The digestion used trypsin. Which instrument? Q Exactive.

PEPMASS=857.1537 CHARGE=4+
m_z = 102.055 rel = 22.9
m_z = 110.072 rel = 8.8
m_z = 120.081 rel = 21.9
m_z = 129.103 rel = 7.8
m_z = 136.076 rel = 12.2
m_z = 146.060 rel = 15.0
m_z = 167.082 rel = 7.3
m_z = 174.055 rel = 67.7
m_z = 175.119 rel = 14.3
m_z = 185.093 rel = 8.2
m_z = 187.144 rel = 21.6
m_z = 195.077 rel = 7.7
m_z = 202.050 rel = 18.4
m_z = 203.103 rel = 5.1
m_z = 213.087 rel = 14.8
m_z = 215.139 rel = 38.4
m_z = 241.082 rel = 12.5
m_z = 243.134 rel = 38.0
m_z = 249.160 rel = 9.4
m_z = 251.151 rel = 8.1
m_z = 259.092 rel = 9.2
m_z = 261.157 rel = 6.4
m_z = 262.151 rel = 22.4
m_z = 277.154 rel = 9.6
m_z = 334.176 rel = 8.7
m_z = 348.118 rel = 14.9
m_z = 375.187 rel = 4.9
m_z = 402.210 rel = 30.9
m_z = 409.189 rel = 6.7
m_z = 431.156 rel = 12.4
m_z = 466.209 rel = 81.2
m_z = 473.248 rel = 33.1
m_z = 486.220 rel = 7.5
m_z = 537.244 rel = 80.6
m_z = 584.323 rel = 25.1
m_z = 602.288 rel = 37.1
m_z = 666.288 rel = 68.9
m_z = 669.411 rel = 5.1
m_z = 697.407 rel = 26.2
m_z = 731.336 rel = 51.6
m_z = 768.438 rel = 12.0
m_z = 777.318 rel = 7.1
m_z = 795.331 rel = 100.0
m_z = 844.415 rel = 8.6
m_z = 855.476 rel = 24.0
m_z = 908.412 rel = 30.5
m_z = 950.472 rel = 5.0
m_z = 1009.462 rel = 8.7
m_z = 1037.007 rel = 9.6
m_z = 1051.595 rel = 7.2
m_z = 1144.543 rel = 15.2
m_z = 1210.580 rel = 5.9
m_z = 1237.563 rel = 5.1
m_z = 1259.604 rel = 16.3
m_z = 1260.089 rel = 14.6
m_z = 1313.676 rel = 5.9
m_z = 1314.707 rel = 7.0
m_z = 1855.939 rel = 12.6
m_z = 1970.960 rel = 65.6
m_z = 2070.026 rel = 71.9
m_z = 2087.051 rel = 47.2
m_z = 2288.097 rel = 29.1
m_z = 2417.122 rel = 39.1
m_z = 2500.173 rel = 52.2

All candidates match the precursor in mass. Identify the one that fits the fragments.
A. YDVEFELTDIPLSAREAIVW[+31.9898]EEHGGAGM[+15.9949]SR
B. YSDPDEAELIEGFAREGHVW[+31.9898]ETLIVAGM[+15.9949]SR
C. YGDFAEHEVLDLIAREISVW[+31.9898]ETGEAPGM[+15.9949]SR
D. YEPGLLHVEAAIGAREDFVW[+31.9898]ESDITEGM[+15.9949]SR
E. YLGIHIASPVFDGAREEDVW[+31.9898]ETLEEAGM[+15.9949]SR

E, peptide YLGIHIASPVFDGAREEDVW[+31.9898]ETLEEAGM[+15.9949]SR. Matched b and y ions per candidate: 5 for A, 5 for B, 4 for C, 4 for D and 24 for E.

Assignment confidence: highly likely, 90%
Annotation:
  175.119 y1
  262.151 y2
  409.189 y3
  466.209 y4
  537.244 y5
  666.288 y6
  795.331 y7
  908.412 y8
  1009.462 y9
  277.154 b2
  334.176 b3
  584.323 b5
  697.407 b6
  768.438 b7
  855.476 b8
  1051.595 b10
  1313.676 b12
  1855.939 b17
  1970.960 b18
  2070.026 b19
  2288.097 b20
  1144.543 b20++
  2417.122 b21
  1259.604 b22++
  402.210 y4-CH4SO
  473.248 y5-CH4SO
  602.288 y6-CH4SO
  731.336 y7-CH4SO
  777.318 y7-H2O
  844.415 y8-CH4SO
  2500.173 b22-H2O
  249.160 a2
  669.411 a6
  167.082 internal-SP-H2O
  185.093 internal-SP
  187.144 internal-TL-CO
  215.139 internal-TL
  241.082 internal-EE-H2O
  243.134 internal-LE
  251.151 internal-IH
  259.092 internal-EE
  348.118 internal-W[+31.9898]E
  102.055 imm(E)
  110.072 imm(H)
  120.081 imm(F)
  136.076 imm(Y)